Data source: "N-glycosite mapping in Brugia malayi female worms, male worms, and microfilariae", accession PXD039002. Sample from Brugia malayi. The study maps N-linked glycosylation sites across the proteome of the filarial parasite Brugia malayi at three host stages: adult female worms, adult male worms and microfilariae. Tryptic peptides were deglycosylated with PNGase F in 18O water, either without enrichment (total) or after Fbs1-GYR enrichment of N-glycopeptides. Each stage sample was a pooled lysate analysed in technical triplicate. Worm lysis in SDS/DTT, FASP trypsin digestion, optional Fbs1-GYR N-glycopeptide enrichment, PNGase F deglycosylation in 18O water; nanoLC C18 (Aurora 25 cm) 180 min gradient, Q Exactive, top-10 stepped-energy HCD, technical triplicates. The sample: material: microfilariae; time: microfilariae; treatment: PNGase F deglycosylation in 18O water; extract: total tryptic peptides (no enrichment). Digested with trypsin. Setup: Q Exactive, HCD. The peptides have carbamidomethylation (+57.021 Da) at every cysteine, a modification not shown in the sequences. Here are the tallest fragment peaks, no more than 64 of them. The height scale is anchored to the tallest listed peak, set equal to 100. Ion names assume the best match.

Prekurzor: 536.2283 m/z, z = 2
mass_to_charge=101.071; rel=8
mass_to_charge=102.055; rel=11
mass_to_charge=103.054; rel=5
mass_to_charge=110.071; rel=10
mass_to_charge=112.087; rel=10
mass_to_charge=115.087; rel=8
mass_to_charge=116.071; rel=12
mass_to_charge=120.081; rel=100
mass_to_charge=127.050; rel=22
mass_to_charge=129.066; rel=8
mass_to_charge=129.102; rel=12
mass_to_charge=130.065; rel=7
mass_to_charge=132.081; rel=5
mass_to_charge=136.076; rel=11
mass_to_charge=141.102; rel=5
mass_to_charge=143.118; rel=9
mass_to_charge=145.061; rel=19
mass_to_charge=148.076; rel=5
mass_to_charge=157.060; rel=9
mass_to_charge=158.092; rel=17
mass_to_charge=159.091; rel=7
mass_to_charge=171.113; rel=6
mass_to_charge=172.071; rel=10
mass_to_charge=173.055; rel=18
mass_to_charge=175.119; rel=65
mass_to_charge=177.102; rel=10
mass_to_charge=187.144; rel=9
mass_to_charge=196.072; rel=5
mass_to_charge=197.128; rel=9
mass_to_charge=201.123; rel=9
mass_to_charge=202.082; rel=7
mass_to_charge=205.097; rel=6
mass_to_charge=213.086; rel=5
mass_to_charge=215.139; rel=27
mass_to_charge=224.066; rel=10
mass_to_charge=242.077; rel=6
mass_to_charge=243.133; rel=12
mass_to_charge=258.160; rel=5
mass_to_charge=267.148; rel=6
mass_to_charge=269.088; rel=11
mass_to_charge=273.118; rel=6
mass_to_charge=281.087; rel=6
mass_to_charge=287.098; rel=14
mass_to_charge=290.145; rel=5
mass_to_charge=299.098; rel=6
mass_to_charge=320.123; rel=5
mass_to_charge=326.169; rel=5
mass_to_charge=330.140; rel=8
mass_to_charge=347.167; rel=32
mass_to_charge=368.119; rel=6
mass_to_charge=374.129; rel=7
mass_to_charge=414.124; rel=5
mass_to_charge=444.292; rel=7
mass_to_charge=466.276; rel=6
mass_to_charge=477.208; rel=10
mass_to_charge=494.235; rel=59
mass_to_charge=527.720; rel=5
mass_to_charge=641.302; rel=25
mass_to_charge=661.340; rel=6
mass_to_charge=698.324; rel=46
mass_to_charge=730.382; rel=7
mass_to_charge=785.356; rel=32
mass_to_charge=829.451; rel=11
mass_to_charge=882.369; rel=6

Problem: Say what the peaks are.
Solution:
175.119	y1
290.145	y2
347.167	y3
494.235	y4
641.302	y5
698.324	y6
785.356	y7
173.055	b2
287.098	b3
374.129	b4
158.092	y1-NH3
273.118	y2-NH3
330.140	y3-NH3
477.208	y4-NH3
882.369	y8-NH3
269.088	b3-H2O
414.124	b5-NH3
145.061	a2
172.071	internal GN
177.102	internal GF-CO
202.082	internal NS
205.097	internal GF
320.123	internal FGD
112.087	imm. R-NH3
120.081	imm. F

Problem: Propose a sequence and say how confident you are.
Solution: DGNSGFFGDR (prob. 99%)

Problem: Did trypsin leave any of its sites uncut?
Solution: None were missed.

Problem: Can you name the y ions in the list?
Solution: y1, y2, y3, y4, y5, y6 and y7.

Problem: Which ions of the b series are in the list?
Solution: b2, b3 and b4.

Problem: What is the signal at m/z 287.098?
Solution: The ion observed at m/z 287.098 is b3. It represents the first 3 residues (DGN), charge 1+.